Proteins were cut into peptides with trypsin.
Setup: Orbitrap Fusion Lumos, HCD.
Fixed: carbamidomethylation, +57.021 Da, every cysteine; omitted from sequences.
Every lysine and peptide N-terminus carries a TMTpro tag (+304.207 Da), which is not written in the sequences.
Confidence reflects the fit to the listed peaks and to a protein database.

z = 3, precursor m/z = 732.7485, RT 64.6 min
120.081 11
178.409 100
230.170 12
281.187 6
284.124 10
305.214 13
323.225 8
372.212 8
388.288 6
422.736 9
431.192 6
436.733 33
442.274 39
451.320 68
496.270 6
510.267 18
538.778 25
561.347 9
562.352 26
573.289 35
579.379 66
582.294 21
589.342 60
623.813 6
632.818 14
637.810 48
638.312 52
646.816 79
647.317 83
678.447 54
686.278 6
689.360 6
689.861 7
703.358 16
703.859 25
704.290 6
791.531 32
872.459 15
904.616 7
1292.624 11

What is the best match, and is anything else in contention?
HFPGEFGSEILVQK (99%)

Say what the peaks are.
[(120.081, "immonium F"), (284.124, "internal PGE"), (305.214, "intact tag"), (372.212, "b4 2+"), (431.192, "internal FPGE"), (436.733, "b5 2+"), (442.274, "b1"), (451.320, "y1"), (510.267, "b6 2+"), (538.778, "b7 2+"), (561.347, "a2"), (562.352, "y2-NH3"), (573.289, "b8-H2O 2+"), (579.379, "y2"), (582.294, "b8 2+"), (589.342, "b2"), (637.810, "b9-H2O 2+"), (638.312, "b9-H2O 2+ isotope"), (646.816, "b9 2+"), (647.317, "b9 2+ isotope"), (678.447, "y3"), (703.358, "b10 2+"), (703.859, "b10 2+ isotope"), (791.531, "y4"), (872.459, "b5"), (904.616, "y5"), (1292.624, "b9")]

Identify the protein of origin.
Deubiquitinating protein VCPIP1 (VCPIP1, Q96JH7), residues 633 to 646.

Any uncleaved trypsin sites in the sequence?
None.